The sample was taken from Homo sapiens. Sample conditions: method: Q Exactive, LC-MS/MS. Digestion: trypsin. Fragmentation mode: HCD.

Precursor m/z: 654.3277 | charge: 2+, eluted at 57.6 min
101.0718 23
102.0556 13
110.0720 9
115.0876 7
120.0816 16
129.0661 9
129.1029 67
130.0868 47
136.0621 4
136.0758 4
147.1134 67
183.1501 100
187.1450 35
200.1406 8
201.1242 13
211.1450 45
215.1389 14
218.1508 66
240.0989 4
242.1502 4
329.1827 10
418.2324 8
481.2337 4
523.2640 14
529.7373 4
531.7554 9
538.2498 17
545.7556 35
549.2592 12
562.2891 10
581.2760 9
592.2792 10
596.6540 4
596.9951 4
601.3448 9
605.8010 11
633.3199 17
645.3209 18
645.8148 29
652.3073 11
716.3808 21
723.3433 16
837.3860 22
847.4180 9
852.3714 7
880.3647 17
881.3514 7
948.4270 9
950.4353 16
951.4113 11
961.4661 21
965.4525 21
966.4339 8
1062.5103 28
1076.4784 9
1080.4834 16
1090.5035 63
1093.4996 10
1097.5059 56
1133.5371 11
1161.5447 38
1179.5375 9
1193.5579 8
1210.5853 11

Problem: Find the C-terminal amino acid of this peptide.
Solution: It is lysine (K).

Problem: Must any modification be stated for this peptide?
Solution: No, nothing to report.

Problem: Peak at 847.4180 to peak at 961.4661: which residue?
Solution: gap=114.0481; residue=asparagine (N); residue mass=114.0429

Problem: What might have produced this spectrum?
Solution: PIFSRDMNEAK, confident

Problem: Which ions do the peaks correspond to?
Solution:
102.0556 imm E
120.0816 imm F
129.1029 y1-18
130.0868 y1-17
147.1134 y1
183.1501 a2
200.1406 y2-18
201.1242 y2-17
211.1450 b2
218.1508 y2
329.1827 y3-18
481.2337 b8(2+)
545.7556 b9(2+)
549.2592 y9(2+)
581.2760 b10(2+)
592.2792 y5
601.3448 b5
605.8010 y10(2+)
645.3209 prec-18(2+)
645.8148 prec-17(2+)
716.3808 b6
847.4180 b7
950.4353 y8
961.4661 b8
1062.5103 a9
1080.4834 y9-17
1090.5035 b9
1097.5059 y9
1161.5447 b10
1193.5579 y10-17
1210.5853 y10